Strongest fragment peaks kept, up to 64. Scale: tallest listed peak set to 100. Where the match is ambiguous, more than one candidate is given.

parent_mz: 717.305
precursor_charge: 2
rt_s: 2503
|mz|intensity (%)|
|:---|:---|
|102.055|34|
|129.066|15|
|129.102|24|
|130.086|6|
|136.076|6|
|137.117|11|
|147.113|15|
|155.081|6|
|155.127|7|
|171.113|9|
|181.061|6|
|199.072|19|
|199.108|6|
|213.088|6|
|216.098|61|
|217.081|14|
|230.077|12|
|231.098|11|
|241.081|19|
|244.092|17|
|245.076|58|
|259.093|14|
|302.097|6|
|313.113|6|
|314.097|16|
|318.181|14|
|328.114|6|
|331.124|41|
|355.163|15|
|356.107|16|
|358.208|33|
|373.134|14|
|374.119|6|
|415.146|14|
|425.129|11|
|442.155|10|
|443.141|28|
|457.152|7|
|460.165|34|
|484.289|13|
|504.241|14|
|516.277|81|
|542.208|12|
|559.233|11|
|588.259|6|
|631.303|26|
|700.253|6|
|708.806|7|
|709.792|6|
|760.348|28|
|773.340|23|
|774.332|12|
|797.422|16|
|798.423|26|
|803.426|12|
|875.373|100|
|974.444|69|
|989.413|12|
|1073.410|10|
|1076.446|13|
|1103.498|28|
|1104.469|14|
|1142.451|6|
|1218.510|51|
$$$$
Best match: TNDEVDEDPTGNK
Confidence: secure
Mods: none
Explained intensity: 65%
Backbone bonds with an ion: 9 of 12
Protein: Splicing factor 3B subunit 3 (SF3B3, Q15393)
Residues the ladder does not order: T1-N2, P9-T10, G11-N12
Matched peaks: 875.373 -> y8; 516.277 -> y5; 974.444 -> y9; 216.098 -> b2; 245.076 -> DE internal; 1218.510 -> y11; 331.124 -> b3; 102.055 -> Imm-E; 460.165 -> b4; 760.348 -> y7; 1103.498 -> y10; 443.141 -> b4-NH3; 631.303 -> y6; 129.102 -> y1-H2O; 199.072 -> b2-NH3; 314.097 -> b3-NH3; 147.113 -> y1; 318.181 -> y3; 217.081 -> DE-CO internal; 542.208 -> b5-NH3; 230.077 -> ND internal; 559.233 -> b5; 442.155 -> b4-H2O; 171.113 -> PT-CO internal; 199.108 -> PT internal; 130.086 -> y1-NH3; 213.088 -> DP internal; 313.113 -> b3-H2O

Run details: This sample is of Homo sapiens origin. Recorded for this sample: material: prostate tissue, FFPE radical prostatectomy; extract: whole cell protein extract, FASP digest; method: super-SILAC spike-in, SAX fractionation, Q Exactive. Fragmentation was carried out by HCD.